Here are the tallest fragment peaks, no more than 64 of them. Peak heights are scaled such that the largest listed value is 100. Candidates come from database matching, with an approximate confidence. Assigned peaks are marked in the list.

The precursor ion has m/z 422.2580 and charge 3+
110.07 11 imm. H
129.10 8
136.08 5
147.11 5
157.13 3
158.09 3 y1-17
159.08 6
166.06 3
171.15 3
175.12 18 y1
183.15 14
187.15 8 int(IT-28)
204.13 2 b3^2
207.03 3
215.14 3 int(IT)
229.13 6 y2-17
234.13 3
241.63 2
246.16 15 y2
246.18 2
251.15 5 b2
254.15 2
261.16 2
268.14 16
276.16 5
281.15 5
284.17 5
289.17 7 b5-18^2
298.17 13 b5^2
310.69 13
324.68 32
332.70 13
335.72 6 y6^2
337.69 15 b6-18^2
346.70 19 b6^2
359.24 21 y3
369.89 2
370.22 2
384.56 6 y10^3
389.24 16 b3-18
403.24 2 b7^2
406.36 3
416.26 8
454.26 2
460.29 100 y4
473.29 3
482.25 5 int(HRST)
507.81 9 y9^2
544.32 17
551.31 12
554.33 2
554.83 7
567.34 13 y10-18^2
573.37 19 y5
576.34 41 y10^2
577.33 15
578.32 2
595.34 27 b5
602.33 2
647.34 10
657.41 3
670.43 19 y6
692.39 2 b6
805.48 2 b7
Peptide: IHRSTPITIAR [firm]
PTMs: none
Chemical formula: C55H97N19O15
Monoisotopic mass: 1263.7412 Da
Cleavages seen: 9 of 10
Protein: Tribbles homolog 2 (TRIB2, Q92519)
Position in protein: 3-13
Species: Homo sapiens
Precursor neutral mass: 1263.752 Da

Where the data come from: The biological material was derived from Homo sapiens. Peptides were fragmented with HCD.